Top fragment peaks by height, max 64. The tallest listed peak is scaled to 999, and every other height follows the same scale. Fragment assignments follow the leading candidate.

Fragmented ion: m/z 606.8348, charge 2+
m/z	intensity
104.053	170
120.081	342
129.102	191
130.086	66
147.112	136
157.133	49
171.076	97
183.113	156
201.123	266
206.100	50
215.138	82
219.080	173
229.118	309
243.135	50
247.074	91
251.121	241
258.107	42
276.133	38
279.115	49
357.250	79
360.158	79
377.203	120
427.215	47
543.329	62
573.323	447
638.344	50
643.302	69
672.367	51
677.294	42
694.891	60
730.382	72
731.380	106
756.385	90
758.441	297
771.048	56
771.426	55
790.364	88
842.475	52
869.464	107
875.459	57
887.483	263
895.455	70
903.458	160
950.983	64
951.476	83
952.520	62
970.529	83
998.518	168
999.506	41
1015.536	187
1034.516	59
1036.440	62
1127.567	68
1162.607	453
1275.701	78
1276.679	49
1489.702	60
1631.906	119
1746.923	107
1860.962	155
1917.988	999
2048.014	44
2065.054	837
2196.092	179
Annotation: y1 +K 147.112 | y3 +PL 357.250 | y4 +W 543.329 | y5 +E 672.367 | y6 +V 771.426 | y7 +A 842.475 | y8 +Q 970.529 | b2 +LE 243.135 | y1-H2O 129.102 | y1-NH3 130.086 | y8-H2O 952.520 | a2 215.138
Candidates, best first:
1. LEQAVEWPLK - 90%
Mods: none
Formula: C57H89N13O16
Error: +0.0 ppm
Share of listed intensity explained: 11%
Bond coverage: 7 of 9
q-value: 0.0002
Precursor neutral mass: 1211.655 Da
Order not shown by the fragments: L1-E2, P8-L9

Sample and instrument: Proteins were cut into peptides with trypsin. Instrument: Orbitrap Fusion Lumos.